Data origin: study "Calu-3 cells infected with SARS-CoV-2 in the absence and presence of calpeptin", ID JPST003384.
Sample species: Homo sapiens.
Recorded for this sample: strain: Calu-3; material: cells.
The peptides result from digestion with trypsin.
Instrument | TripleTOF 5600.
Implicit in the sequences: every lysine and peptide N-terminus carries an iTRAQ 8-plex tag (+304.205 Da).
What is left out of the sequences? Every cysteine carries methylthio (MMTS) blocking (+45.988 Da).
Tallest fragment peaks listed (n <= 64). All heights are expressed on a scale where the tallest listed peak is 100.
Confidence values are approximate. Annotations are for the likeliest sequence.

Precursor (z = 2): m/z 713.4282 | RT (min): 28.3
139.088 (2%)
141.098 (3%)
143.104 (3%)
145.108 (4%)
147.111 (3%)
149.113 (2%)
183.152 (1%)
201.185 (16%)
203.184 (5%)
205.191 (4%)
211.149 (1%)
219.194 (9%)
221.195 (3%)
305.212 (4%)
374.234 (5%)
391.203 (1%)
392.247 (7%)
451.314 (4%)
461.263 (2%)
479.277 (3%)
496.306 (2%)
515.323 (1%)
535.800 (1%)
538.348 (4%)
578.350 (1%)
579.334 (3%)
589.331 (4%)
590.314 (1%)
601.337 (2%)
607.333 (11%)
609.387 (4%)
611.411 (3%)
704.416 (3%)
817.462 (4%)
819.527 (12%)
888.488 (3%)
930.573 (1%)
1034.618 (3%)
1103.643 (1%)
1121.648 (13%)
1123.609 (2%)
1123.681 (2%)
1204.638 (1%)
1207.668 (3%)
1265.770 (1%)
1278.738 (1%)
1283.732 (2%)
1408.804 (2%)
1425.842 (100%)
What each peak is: 451.314 (y1 +K); 538.348 (y2 +S); 609.387 (y3 +A); 819.527 (y5 +PL); 1034.618 (y7 +SQ); 392.247 (b1 +S); 479.277 (b2 +S); 607.333 (b3 +Q); 817.462 (b5 +PL); 930.573 (y6-17); 461.263 (b2-18); 589.331 (b3-18); 590.314 (b3-17); 579.334 (a3); 704.416 (parent-18^2); 305.212 (whole tag)
Potential peptides:
1. SSQPLASK (near certain)
Monoisotopic mass: 1424.8449 Da
Precursor mass error: -2.1 ppm
Backbone bonds with an ion: 6 of 7
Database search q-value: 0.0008
Source protein: High mobility group protein HMG-I/HMG-Y (HMGA1, P17096)
Protein positions: 8-15
Organism: Homo sapiens
Residues the ladder does not order: P4-L5